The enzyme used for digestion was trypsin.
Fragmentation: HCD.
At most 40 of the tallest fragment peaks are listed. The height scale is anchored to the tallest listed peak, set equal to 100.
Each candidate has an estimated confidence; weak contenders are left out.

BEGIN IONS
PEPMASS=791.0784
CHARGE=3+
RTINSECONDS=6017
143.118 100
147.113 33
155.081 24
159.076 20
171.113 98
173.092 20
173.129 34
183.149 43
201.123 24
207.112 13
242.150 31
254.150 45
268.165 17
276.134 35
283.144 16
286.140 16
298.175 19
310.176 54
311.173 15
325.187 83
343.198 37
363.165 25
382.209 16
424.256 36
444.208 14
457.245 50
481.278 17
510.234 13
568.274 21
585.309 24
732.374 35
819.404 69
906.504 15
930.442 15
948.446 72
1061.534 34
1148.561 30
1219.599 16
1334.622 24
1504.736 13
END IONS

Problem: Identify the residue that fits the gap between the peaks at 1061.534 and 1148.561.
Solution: With a residue mass of 87.032, serine (S) matches the gap of 87.027.

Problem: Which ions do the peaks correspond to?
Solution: a2 143.118, y1 147.113, internal GP 155.081, internal SA 159.076, b2 171.113, internal AT 173.092, internal TV-CO 173.129, internal TV 201.123, b3 242.150, internal VGP 254.150, internal GPI 268.165, internal FQ 276.134, internal GID 286.140, internal PIS 298.175, y2 310.176, b4-H2O 325.187, b4 343.198, internal SFQ 363.165, b5-H2O 424.256, y3 457.245, b6-H2O 481.278, internal SFQF 510.234, y4-NH3 568.274, y4 585.309, y5 732.374, y6 819.404, b11-H2O 906.504, y7-H2O 930.442, y7 948.446, y8 1061.534, y9 1148.561, y10 1219.599, y11 1334.622, y13 1504.736

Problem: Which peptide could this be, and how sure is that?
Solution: AVATVGPISAGIDASLESFQFYK
Chance of being right: 99%

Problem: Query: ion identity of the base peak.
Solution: You are looking at a2 at m/z 143.118, which corresponds to the first 2 residues (AV), charge 1+, minus CO.

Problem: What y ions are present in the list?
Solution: y1, y2, y3, y4, y5, y6, y7, y8, y9, y10, y11 and y13.